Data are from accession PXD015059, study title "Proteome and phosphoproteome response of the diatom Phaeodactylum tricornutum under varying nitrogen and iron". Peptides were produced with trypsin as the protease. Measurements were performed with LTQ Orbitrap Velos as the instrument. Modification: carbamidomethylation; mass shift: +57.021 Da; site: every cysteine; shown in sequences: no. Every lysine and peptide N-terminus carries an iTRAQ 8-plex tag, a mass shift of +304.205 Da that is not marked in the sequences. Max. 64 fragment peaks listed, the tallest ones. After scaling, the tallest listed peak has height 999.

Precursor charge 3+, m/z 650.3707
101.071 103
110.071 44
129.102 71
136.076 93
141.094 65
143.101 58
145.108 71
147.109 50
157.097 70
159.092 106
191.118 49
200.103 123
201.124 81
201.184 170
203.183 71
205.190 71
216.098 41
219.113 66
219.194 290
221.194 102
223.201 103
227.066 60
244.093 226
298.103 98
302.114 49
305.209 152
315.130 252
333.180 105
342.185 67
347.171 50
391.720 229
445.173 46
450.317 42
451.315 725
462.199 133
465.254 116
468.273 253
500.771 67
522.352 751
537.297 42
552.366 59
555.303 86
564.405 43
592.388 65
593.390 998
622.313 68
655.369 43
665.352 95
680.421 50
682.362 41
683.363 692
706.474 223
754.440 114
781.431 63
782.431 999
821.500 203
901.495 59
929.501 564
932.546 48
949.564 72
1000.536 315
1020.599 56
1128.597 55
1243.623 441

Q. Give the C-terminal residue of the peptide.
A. K (lysine).

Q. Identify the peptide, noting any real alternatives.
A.
1. YSQVFAQN[Deamidated]IAAK (99%)

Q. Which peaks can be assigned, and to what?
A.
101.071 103 immonium Q
110.071 44 ?
129.102 71 ?
136.076 93 immonium Y
141.094 65 ?
143.101 58 ?
145.108 71 ?
147.109 50 ?
157.097 70 ?
159.092 106 ?
191.118 49 FA-28 internal
200.103 123 AQ internal
201.124 81 ?
201.184 170 ?
203.183 71 ?
205.190 71 ?
216.098 41 SQ internal
219.113 66 FA internal
219.194 290 ?
221.194 102 ?
223.201 103 ?
227.066 60 ?
244.093 226 QN[Deamidated] internal
298.103 98 ?
302.114 49 ?
305.209 152 intact tag
315.130 252 AQN[Deamidated] internal
333.180 105 ?
342.185 67 ?
347.171 50 FAQ internal
391.720 229 ?
445.173 46 ?
450.317 42 ?
451.315 725 y1
462.199 133 FAQN[Deamidated] internal
465.254 116 ?
468.273 253 b1
500.771 67 ?
522.352 751 y2
537.297 42 b2-18
552.366 59 ?
555.303 86 b2
564.405 43 ?
592.388 65 ?
593.390 998 y3
622.313 68 ?
655.369 43 a3
665.352 95 b3-18
680.421 50 ?
682.362 41 ?
683.363 692 b3
706.474 223 y4
754.440 114 a4
781.431 63 ?
782.431 999 b4
821.500 203 y5
901.495 59 ?
929.501 564 b5
932.546 48 ?
949.564 72 y6
1000.536 315 b6
1020.599 56 y7
1128.597 55 b7
1243.623 441 b8